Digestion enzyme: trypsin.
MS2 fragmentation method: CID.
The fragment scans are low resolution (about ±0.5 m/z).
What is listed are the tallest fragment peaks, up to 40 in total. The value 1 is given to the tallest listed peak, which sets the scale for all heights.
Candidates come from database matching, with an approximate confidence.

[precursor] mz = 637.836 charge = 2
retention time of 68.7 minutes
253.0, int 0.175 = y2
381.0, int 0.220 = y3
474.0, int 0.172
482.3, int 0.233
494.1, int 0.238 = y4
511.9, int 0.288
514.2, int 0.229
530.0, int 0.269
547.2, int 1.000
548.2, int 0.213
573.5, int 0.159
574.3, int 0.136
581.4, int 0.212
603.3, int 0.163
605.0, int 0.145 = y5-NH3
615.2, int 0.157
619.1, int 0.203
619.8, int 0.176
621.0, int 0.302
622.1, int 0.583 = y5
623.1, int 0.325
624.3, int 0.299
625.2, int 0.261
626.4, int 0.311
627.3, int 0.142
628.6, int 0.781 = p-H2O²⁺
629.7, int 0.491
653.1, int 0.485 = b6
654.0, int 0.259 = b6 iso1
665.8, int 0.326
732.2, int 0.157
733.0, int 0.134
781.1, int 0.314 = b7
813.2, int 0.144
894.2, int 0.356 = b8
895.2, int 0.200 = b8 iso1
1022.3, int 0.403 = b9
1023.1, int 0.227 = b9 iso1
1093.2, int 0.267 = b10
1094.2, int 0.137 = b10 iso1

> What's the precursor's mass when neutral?
A neutral mass of 1273.657 Da follows from (m/z − 1.00728) × 2.

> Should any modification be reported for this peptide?
No, none.

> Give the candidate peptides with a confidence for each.
IPDDLVQIQAY - almost certain

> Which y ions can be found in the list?
y2, y3, y4 and y5.

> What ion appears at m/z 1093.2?
The ion b10 gives the peak at m/z 1093.2; it corresponds to the first 10 residues (IPDDLVQIQA), charge 1+.

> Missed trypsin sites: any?
None present.

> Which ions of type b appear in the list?
b6, b7, b8, b9 and b10.